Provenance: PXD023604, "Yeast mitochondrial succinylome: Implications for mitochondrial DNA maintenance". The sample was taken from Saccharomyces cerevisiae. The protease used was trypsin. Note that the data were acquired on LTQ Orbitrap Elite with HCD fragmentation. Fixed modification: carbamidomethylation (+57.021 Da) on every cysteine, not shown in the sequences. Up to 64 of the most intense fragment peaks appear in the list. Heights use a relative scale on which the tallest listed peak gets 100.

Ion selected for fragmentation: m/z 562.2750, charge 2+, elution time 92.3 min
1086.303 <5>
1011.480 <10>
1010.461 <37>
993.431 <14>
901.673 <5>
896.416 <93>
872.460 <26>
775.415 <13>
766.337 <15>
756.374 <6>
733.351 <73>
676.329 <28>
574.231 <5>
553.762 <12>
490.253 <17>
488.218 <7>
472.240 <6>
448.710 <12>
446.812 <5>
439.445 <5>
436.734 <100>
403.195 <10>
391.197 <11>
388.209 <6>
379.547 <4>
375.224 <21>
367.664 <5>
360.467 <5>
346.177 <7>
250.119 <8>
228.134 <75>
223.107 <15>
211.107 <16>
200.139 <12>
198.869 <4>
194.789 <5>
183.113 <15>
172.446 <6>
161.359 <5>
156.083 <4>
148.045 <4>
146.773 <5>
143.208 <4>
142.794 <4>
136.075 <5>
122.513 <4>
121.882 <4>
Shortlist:
#1 LNYGWDKK(+100.02) | 85%
#2 LNYGWDK(+100.02)K | 15%
The peaks do not settle the modification site.
Monoisotopic mass: 1122.5346 Da; Error: +0.8 ppm; Backbone bonds with an ion: 6 of 7; Taxon: Saccharomyces cerevisiae
Fragment assignments (best match):
Y immonium	136.075
a2	200.139
b2-NH3	211.107
b2	228.134
y2	375.224
b3	391.197
y6 2+	448.710
y3-H2O	472.240
y3	490.253
precursor-NH3 2+	553.762
y4	676.329
y5	733.351
y6	896.416
y7-NH3	993.431
y7	1010.461